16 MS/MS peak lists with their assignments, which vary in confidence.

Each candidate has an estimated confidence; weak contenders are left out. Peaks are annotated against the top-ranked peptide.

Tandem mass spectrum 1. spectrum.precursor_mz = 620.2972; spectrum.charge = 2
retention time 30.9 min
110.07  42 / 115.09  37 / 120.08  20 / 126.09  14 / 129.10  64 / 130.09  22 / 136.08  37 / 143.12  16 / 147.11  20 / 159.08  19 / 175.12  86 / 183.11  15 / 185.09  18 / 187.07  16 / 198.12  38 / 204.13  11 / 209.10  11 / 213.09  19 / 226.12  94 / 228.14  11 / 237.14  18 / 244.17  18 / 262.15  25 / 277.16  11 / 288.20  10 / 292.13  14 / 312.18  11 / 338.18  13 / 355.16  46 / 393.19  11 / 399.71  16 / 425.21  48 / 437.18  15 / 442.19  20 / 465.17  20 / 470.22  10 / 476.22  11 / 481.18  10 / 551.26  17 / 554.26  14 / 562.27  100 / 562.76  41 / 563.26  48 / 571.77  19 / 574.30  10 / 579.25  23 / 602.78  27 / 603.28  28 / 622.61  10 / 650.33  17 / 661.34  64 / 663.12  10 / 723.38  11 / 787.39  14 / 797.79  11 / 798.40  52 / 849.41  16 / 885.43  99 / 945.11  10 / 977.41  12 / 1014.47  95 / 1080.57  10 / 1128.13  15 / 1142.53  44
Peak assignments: y1 +R at 175.12 | y2 +S at 262.15 | y3 +Y at 425.21 | y4 +H at 562.27 | y5 +V at 661.34 | y6 +H at 798.40 | y6++ at 399.71 | y7 +S at 885.43 | y8 +E at 1014.47 | y9 +Q at 1142.53 | y9++ at 571.77 | b2 +PQ at 226.12 | b3 +E at 355.16 | b4 +S at 442.19 | b5 +H at 579.25 | y9-H2O++ at 562.76 | a2 at 198.12 | a5 at 551.26 | HV internal at 237.14 | imm H at 110.07 | imm Y at 136.08 | y9-H2O++ iso1 at 563.26
Possible peptides:
- PQESHVHYSR 0.99
Source protein: Small integral membrane protein 1 (SMIM1, B2RUZ4) | Position in protein: 3-12

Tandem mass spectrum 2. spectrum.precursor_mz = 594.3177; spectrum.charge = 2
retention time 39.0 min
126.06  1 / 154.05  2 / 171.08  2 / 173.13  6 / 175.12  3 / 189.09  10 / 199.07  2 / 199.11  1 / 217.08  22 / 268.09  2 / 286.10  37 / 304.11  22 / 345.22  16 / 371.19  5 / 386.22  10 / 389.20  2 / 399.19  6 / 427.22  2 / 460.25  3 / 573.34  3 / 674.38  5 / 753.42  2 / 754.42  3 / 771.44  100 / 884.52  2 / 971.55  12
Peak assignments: y1 +R at 175.12 | y3 +GL at 345.22 | y4 +D at 460.25 | y5 +I at 573.34 | y6 +T at 674.38 | y7 +P at 771.44 | y7++ at 386.22 | y8 +I at 884.52 | y9 +S at 971.55 | b2 +SE at 217.08 | b3 +S at 304.11 | y7-H2O at 753.42 | b2-H2O at 199.07 | b3-H2O at 286.10 | b4-H2O at 399.19 | a2 at 189.09 | PT internal at 199.11 | ESIP internal at 427.22
Possible peptides:
- SESIPTIDGLR 0.99
Source protein: STAM-binding protein (STAMBP, O95630) | Position in protein: 245-255

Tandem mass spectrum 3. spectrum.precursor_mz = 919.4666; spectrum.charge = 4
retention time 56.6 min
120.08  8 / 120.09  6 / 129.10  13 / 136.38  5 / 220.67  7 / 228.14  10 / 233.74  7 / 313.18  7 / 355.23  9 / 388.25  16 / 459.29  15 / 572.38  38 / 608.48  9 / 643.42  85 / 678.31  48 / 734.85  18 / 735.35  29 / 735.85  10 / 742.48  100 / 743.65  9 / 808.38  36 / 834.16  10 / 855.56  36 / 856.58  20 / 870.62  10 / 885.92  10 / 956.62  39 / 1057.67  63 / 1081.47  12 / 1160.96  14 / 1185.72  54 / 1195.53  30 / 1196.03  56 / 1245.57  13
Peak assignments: y4 at 388.25 | y5 +A at 459.29 | y6 +L at 572.38 | y7 +A at 643.42 | y8 +V at 742.48 | y9 +L at 855.56 | y10 +T at 956.62 | y11 +T at 1057.67 | y12 +Q at 1185.72 | b12++ at 735.35 | b18++ at 1081.47 | b20++ +TQ at 1196.03 | b21++ +V at 1245.57 | y1-H2O at 129.10 | QV internal at 228.14 | VALA internal at 355.23 | imm F at 120.08
Possible peptides:
- [Acetyl]-M[Oxidation]KPHDIFEANDLFENGNMTQVQTTLVALAGLAK 0.65
- [Acetyl]-MKPHDIFEANDLFENGNM[Oxidation]TQVQTTLVALAGLAK 0.25
Same sequence; the site is what is uncertain.
Source protein: Calponin-3 (CNN3, Q15417) | Position in protein: 98-130

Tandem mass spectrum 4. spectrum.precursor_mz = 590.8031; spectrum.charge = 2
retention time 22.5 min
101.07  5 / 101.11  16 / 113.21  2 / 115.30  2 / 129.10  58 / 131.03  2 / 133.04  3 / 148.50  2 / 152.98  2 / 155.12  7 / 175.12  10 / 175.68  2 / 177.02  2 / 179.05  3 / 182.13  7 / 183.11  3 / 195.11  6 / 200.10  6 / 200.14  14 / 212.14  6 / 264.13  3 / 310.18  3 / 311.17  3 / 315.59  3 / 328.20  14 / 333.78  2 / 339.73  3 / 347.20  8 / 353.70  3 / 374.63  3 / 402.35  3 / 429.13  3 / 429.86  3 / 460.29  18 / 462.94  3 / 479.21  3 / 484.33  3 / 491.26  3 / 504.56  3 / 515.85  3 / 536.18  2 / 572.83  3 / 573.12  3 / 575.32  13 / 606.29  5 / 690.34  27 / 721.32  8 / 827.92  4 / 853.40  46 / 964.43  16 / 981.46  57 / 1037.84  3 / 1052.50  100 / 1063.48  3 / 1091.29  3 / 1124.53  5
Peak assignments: y1 +R at 175.12 | y3 +AT at 347.20 | y4 +I at 460.29 | y5 +D at 575.32 | y6 +D at 690.34 | y7 +Y at 853.40 | y8 +Q at 981.46 | y9 +A at 1052.50 | b2 +KA at 200.14 | b3 +Q at 328.20 | b4 +Y at 491.26 | b5 +D at 606.29 | b6 +D at 721.32 | y8-NH3 at 964.43 | b2-H2O at 182.13 | b2-NH3 at 183.11 | b3-H2O at 310.18 | b3-NH3 at 311.17 | a1 at 101.11 | AQ internal at 200.10 | imm Q at 101.07
Possible peptides:
- KAQYDDIATR 0.99

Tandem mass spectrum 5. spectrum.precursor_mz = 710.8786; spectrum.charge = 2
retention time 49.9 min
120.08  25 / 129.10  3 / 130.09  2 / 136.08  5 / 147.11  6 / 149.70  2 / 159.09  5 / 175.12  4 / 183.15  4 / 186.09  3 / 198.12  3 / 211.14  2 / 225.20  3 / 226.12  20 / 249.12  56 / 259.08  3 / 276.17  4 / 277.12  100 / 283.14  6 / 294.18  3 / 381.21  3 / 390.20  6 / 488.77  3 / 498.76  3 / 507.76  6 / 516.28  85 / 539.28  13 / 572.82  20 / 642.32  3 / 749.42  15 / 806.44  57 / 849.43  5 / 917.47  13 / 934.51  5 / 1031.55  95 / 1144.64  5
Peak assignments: y1 +K at 147.11 | y2 +F at 294.18 | y3 +S at 381.21 | y5 +GT at 539.28 | y7 +PL at 749.42 | y8 +G at 806.44 | y9 +Q at 934.51 | y10 +P at 1031.55 | y10++ at 516.28 | y11 +L at 1144.64 | y11++ at 572.82 | b2 +FE at 277.12 | b3 +L at 390.20 | y1-H2O at 129.10 | y1-NH3 at 130.09 | y2-H2O at 276.17 | y9-NH3 at 917.47 | y10-NH3++ at 507.76 | a2 at 249.12 | LP-CO internal at 183.15 | PQ-CO internal at 198.12 | LP internal at 211.14 | PQ internal at 226.12 | PQG internal at 283.14 | imm F at 120.08
Possible peptides:
- FELPQGPLGTSFK 0.99
Source protein: Thioredoxin-interacting protein (TXNIP, Q9H3M7) | Position in protein: 103-115

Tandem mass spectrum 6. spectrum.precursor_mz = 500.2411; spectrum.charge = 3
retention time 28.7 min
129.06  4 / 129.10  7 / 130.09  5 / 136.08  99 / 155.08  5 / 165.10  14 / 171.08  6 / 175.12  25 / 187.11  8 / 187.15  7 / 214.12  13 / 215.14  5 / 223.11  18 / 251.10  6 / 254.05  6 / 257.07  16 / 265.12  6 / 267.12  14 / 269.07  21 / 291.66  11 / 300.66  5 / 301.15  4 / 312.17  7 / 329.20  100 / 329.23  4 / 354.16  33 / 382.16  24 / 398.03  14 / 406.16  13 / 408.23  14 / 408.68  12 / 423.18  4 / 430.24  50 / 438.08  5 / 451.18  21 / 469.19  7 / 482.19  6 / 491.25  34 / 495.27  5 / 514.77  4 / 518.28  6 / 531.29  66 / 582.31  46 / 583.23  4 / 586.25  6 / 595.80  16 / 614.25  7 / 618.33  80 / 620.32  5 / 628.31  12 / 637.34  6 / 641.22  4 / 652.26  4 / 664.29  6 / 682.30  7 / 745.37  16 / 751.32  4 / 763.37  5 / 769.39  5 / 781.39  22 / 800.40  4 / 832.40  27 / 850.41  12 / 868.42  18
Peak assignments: y1 +R at 175.12 | y3 +PG at 329.20 | y3++ at 165.10 | y4 +T at 430.24 | y5 +T at 531.29 | y6 +S at 618.33 | y7 +Y at 781.39 | y8 +S at 868.42 | y3-NH3 at 312.17 | y6-H2O++ at 300.66 | y6-NH3++ at 301.15 | y7-H2O at 763.37 | y8-H2O at 850.41 | a2 at 129.10 | PG internal at 155.08 | VS internal at 187.11 | SY-CO internal at 223.11 | SY internal at 251.10 | imm Y at 136.08
Possible peptides:
- GVSC[Carbamidomethyl]GGLSYSTTPGR 0.99
Source protein: Keratin, type II cuticular Hb5 (KRT85, P78386) | Position in protein: 451-465

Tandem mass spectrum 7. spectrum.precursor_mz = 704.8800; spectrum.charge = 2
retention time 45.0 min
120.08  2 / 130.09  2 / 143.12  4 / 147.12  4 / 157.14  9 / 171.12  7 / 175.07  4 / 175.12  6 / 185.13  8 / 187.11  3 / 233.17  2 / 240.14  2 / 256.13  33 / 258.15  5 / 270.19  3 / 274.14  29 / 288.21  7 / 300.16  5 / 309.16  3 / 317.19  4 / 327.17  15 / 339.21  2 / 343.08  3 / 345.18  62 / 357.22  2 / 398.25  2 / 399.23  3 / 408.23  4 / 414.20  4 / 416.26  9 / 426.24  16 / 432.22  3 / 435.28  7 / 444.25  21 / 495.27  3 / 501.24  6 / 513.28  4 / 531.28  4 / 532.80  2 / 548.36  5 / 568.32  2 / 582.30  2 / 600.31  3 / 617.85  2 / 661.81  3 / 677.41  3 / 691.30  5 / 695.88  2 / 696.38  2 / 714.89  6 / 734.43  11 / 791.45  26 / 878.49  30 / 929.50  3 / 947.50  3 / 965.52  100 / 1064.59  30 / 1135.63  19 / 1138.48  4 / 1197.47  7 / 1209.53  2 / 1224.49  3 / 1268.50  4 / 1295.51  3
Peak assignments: y1 +R at 175.12 | y2 +L at 288.21 | y3 +F at 435.28 | y4 +L at 548.36 | y5 +E at 677.41 | y6 +G at 734.43 | y7 +G at 791.45 | y8 +S at 878.49 | y9 +S at 965.52 | y10 +V at 1064.59 | y10++ at 532.80 | y11 +A at 1135.63 | y11++ at 568.32 | y12++ +V at 617.85 | b2 +SS at 175.07 | b3 +V at 274.14 | b4 +A at 345.18 | b5 +V at 444.25 | b6 +S at 531.28 | y9-H2O at 947.50 | b3-H2O at 256.13 | b4-H2O at 327.17 | b5-H2O at 426.24 | b6-H2O at 513.28 | b7-H2O at 600.31 | a4 at 317.19 | a5 at 416.26 | p-H2O++ at 695.88 | VA-CO internal at 143.12 | VA internal at 171.12 | SV internal at 187.11 | SVA-H2O internal at 240.14 | SVA internal at 258.15 | VAV internal at 270.19 | GEL internal at 300.16 | SVAV internal at 357.22 | imm F at 120.08 | p-H2O++ iso1 at 696.38
Possible peptides:
- SSVAVSSGGELFLR 0.99
Source protein: Translation initiation factor eIF2B subunit alpha (EIF2B1, Q14232) | Position in protein: 61-74

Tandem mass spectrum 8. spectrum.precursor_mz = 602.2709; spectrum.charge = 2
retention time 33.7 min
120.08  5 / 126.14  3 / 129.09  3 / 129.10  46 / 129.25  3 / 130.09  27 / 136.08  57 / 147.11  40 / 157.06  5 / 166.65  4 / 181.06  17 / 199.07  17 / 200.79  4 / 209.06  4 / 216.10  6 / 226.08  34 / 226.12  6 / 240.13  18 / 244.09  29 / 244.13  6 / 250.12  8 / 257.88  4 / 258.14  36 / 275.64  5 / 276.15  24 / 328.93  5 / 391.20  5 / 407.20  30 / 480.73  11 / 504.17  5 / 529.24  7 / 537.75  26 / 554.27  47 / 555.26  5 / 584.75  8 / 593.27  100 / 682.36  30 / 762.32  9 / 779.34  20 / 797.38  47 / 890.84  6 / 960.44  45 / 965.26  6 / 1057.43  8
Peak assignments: y1 +K at 147.11 | y2 +E at 276.15 | y3 +M at 407.20 | y4 +F at 554.27 | y5 +K at 682.36 | y6 +D at 797.38 | y7 +Y at 960.44 | y7++ at 480.73 | y8++ +N at 537.75 | b2 +EN at 244.09 | b8 at 1057.43 | y1-H2O at 129.10 | y1-NH3 at 130.09 | y2-H2O at 258.14 | y8-NH3++ at 529.24 | b2-H2O at 226.08 | b4-H2O at 504.17 | b6-H2O at 779.34 | a2 at 216.10 | p-H2O++ at 593.27 | DK internal at 244.13 | DKF internal at 391.20 | imm F at 120.08 | imm Y at 136.08
Possible peptides:
- ENYDKFMEK 0.99
Source protein: Fatty acid-binding protein, intestinal (FABP2, P12104) | Position in protein: 13-21

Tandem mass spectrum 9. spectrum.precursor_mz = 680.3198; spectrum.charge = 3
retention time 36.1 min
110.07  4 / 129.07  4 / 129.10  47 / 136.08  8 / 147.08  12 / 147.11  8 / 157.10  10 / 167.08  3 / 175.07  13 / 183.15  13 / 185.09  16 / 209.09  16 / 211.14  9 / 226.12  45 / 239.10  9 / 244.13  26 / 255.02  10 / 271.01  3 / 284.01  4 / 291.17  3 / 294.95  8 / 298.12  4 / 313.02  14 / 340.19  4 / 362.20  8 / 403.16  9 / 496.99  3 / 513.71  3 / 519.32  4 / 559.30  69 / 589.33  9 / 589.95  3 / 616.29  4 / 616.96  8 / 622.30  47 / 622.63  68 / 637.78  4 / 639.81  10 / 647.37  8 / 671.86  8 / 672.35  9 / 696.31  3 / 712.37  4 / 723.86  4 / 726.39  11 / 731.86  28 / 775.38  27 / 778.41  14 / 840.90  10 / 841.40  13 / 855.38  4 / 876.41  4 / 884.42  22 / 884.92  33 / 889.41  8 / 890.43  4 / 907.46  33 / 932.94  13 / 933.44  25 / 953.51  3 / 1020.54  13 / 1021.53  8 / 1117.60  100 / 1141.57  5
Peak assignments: y1 +K at 147.11 | y3 +SG at 291.17 | y4 +A at 362.20 | y6 +NL at 589.33 | y7 +H at 726.39 | y9 +NI at 953.51 | y11 +GM at 1141.57 | y12++ +H at 639.81 | y14++ +PS at 731.86 | y15++ +S at 775.38 | y16++ +M at 840.90 | y17++ +S at 884.42 | y17+++ at 589.95 | y18++ +P at 932.94 | y18+++ at 622.30 | b2 +SS at 175.07 | y1-H2O at 129.10 | a2 at 147.08 | a3 at 244.13 | SPSM internal at 403.16 | imm H at 110.07 | y18+++ iso1 at 622.63 | y16++ iso1 at 841.40 | y17++ iso1 at 884.92 | y18++ iso1 at 933.44
Possible peptides:
- SSPSMSPSHGMNIHNLASGK 0.99
Source protein: Ran-binding protein 9 (RANBP9, Q96S59) | Position in protein: 482-501

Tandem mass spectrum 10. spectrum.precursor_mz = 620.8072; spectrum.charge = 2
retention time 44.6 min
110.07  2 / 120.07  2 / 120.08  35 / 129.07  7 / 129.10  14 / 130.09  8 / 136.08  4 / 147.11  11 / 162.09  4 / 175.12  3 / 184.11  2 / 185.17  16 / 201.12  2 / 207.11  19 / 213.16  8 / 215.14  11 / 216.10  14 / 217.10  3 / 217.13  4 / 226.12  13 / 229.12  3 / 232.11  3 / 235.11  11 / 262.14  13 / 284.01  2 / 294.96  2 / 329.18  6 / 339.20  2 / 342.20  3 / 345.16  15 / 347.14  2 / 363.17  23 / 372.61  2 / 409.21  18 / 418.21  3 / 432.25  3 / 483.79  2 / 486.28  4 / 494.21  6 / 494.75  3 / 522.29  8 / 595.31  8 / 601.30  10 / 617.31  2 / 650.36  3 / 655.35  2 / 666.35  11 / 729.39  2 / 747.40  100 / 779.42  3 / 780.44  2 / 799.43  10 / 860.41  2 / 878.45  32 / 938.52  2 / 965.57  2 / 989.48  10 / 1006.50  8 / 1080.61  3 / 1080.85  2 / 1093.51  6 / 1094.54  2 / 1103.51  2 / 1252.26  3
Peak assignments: y1 +K at 147.11 | y2 +D at 262.14 | y3 +F at 409.21 | y4 +I at 522.29 | y5 +Q at 650.36 | y6 +P at 747.40 | y7 +M at 878.45 | y8 +Q at 1006.50 | b2 +FS at 235.11 | b3 +Q at 363.17 | b4 +M at 494.21 | y1-H2O at 129.10 | y1-NH3 at 130.09 | y6-H2O at 729.39 | y8-NH3 at 989.48 | y8-H2O++ at 494.75 | b2-H2O at 217.10 | b3-H2O at 345.16 | a2 at 207.11 | SQ internal at 216.10 | PQ internal at 226.12 | PQI internal at 339.20 | SQM internal at 347.14 | PQIF internal at 486.28 | PQIFD internal at 601.30 | imm F at 120.08
Possible peptides:
- FSQMPQIFDK 0.99
Source protein: Cdc42-interacting protein 4 (TRIP10, Q15642) | Position in protein: 206-215

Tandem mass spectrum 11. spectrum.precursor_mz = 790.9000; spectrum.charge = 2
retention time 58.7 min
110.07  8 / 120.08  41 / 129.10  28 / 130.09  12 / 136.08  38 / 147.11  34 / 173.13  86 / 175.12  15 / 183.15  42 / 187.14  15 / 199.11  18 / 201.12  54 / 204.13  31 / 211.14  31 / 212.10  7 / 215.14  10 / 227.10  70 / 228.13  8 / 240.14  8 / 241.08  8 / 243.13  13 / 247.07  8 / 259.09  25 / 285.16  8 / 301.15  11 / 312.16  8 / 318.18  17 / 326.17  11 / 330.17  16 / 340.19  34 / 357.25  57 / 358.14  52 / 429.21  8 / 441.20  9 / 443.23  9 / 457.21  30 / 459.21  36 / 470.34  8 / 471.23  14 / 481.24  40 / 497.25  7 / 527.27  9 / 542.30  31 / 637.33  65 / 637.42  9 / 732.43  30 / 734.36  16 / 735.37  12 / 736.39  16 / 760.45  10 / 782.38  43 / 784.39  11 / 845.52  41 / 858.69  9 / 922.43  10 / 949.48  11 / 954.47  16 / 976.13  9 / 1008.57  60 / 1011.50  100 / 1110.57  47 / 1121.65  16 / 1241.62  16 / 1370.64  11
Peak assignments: y1 +K at 147.11 | y2 +G at 204.13 | y3 +N at 318.18 | y4 +Y at 481.24 | y6 +GV at 637.33 | y7 +V at 736.39 | y9 +SM at 954.47 | y10 +G at 1011.50 | y11 +V at 1110.57 | y12 +M at 1241.62 | y13 +E at 1370.64 | y14++ +P at 734.36 | b2 +LP at 211.14 | b3 +E at 340.19 | b4 +M at 471.23 | y1-H2O at 129.10 | y1-NH3 at 130.09 | y3-NH3 at 301.15 | y10-H2O++ at 497.25 | a2 at 183.15 | a4 at 443.23 | p-NH3++ at 782.38 | PE-CO internal at 199.11 | PE internal at 227.10 | PEM internal at 358.14 | PEMV internal at 457.21 | imm Y at 136.08
Possible peptides:
- LPEMVGSMVGVYNGK 0.99
Source protein: Small ribosomal subunit protein uS19 (RPS15, P62841) | Position in protein: 86-100

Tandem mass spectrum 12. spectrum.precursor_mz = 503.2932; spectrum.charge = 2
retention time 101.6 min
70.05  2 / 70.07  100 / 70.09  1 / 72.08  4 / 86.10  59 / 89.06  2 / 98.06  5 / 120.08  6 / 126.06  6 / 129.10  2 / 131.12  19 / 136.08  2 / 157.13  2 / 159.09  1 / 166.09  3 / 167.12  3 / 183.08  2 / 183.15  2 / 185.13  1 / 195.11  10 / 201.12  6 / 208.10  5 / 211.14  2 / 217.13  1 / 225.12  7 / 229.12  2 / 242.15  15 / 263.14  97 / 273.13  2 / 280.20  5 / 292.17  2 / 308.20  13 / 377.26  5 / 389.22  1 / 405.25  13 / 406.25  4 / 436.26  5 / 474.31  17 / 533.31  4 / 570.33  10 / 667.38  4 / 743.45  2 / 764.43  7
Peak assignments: y1 +F at 166.09 | y2 +P at 263.14 | y5 +PPL at 570.33 | y6 +P at 667.38 | y7 +P at 764.43 | b2 +LQ at 242.15 | b4 +PP at 436.26 | b5 +P at 533.31 | b7 +PL at 743.45 | b2-NH3 at 225.12 | PP-CO internal at 167.12 | PL-CO internal at 183.15 | PP internal at 195.11 | PL internal at 211.14 | PPP internal at 292.17 | PPL internal at 308.20 | PPPP internal at 389.22 | PPPL internal at 405.25 | imm P at 70.07 | imm L/I at 86.10 | imm F at 120.08
Possible peptides:
- LQPPPPLPF 0.99
Source protein: Proline-rich protein PRCC (PRCC, Q92733) | Position in protein: 77-85

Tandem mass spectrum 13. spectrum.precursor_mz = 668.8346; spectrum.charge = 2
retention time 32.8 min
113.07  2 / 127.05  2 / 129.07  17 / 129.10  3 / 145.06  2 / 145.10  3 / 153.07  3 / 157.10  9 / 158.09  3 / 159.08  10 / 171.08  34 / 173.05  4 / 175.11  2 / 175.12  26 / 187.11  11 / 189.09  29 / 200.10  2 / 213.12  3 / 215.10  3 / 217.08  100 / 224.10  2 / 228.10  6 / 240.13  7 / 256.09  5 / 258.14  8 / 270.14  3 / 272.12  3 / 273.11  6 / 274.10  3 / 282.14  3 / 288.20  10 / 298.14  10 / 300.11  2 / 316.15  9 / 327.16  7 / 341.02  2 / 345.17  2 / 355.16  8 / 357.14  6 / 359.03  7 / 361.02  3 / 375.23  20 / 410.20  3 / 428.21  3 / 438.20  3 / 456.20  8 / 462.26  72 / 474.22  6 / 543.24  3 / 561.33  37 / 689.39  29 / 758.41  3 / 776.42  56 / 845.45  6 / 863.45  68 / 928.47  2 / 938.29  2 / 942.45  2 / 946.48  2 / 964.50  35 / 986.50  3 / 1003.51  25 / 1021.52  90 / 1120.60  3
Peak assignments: y1 +R at 175.12 | y2 +L at 288.20 | y3 +S at 375.23 | y4 +S at 462.26 | y5 +V at 561.33 | y6 +Q at 689.39 | y7 +S at 776.42 | y8 +S at 863.45 | y9 +T at 964.50 | y10 +G at 1021.52 | y11 +V at 1120.60 | b2 +TD at 217.08 | b3 +V at 316.15 | b5 +GT at 474.22 | y1-NH3 at 158.09 | y7-H2O at 758.41 | y8-H2O at 845.45 | y10-H2O at 1003.51 | b3-H2O at 298.14 | b4-H2O at 355.16 | b5-H2O at 456.20 | b6-H2O at 543.24 | a2 at 189.09 | VG-CO internal at 129.10 | VG internal at 157.10 | GT internal at 159.08 | VS internal at 187.11 | DV internal at 215.10 | VGT-H2O internal at 240.13 | VGT internal at 258.14 | DVG internal at 272.12 | VGTS internal at 345.17
Possible peptides:
- TDVGTSSQVSSLR 0.99
Source protein: Protein FAM221A (FAM221A, A4D161) | Position in protein: 247-259

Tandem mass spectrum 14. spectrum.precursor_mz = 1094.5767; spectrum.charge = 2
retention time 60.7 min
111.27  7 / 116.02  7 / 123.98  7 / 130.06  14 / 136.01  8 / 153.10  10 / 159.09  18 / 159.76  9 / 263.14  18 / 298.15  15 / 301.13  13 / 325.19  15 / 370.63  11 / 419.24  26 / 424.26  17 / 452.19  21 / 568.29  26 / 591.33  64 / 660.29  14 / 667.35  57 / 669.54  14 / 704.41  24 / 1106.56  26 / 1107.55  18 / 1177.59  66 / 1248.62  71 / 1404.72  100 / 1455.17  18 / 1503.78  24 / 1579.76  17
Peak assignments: y2 +PF at 263.14 | y3 +R at 419.24 | y5 +AT at 591.33 | y6 +I at 704.41 | y10 at 1106.56 | y11 +A at 1177.59 | y12 +A at 1248.62 | y14 +GV at 1404.72 | y15 +V at 1503.78 | b3 +GWG at 301.13 | b6-H2O at 568.29 | b7-H2O at 667.35 | imm W at 159.09
Possible peptides:
- GWGVSVVVGVAASGEEIATRPF 0.90
Source protein: Alcohol dehydrogenase class-3 (ADH5, P11766) | Position in protein: 285-306

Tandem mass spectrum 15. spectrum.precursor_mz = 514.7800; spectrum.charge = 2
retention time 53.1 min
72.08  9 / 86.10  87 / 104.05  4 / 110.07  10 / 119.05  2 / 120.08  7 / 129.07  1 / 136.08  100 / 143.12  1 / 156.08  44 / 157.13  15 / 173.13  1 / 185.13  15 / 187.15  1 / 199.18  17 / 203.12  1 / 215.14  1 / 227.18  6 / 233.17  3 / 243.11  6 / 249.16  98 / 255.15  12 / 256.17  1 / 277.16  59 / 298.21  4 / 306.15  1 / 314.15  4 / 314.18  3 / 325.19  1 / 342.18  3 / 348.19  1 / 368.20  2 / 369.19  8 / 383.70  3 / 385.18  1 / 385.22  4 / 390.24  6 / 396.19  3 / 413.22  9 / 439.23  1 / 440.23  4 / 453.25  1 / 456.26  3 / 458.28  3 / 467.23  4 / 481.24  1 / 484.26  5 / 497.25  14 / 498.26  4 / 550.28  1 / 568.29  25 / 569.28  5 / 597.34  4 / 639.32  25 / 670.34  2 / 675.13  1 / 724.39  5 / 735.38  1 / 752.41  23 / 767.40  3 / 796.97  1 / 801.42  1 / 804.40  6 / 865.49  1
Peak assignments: y1 +H at 156.08 | y2 +V at 255.15 | y3 +N at 369.19 | y4 +A at 440.23 | y5 +G at 497.25 | y6 +A at 568.29 | y7 +A at 639.32 | y8 +L at 752.41 | y9 +L at 865.49 | b2 +YL at 277.16 | b3 +L at 390.24 | y8-NH3 at 735.38 | a2 at 249.16 | AG internal at 129.07 | LA-CO internal at 157.13 | LA internal at 185.13 | LL-CO internal at 199.18 | LL internal at 227.18 | GAN internal at 243.11 | LAA internal at 256.17 | LLA internal at 298.21 | AGAN internal at 314.15 | GANV internal at 342.18 | imm V at 72.08 | imm L/I at 86.10 | imm H at 110.07 | imm Y at 136.08
Possible peptides:
- YLLAAGANVH 0.90
Source protein: Ankyrin repeat domain-containing protein 17 (ANKRD17, O75179) | Position in protein: 582-591

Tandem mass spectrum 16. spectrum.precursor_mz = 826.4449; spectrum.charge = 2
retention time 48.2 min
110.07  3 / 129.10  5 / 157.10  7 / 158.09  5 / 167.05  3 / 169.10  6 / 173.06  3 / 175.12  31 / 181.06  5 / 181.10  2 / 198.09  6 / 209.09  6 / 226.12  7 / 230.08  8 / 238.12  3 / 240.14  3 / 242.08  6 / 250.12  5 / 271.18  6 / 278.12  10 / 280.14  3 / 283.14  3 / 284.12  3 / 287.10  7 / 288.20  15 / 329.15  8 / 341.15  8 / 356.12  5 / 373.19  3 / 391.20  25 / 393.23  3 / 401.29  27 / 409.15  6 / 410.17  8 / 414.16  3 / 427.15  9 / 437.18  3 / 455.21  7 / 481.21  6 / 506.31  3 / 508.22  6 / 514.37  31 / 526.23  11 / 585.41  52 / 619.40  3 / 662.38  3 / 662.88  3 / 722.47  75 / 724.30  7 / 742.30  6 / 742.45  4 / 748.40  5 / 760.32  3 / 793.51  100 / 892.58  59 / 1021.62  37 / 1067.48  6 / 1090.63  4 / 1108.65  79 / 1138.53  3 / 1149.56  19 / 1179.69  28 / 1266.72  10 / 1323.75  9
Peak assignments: y1 +R at 175.12 | y2 +L at 288.20 | y3 +L at 401.29 | y4 +L at 514.37 | y5 +A at 585.41 | y6 +H at 722.47 | y7 +A at 793.51 | y8 +V at 892.58 | y9 +E at 1021.62 | y10 +S at 1108.65 | y11 +A at 1179.69 | y12 +S at 1266.72 | y13 +G at 1323.75 | y13++ at 662.38 | y15++ +GD at 748.40 | b2 +VG at 157.10 | b4 +GD at 329.15 | b9 at 760.32 | b12 +VAH at 1067.48 | b13 +A at 1138.53 | y1-NH3 at 158.09 | y2-NH3 at 271.18 | b7-H2O at 526.23 | b9-H2O at 742.30 | a2 at 129.10 | GD internal at 173.06 | GGD internal at 230.08 | AHA internal at 280.14 | GGDG internal at 287.10 | AHAL internal at 393.23 | imm H at 110.07
Possible peptides:
- VGGDGSASEVAHALLLR 0.99
Source protein: Ceramide kinase-like protein (CERKL, Q49MI3) | Position in protein: 256-272

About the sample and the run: The sample was taken from Homo sapiens. Fragment ions were generated by HCD.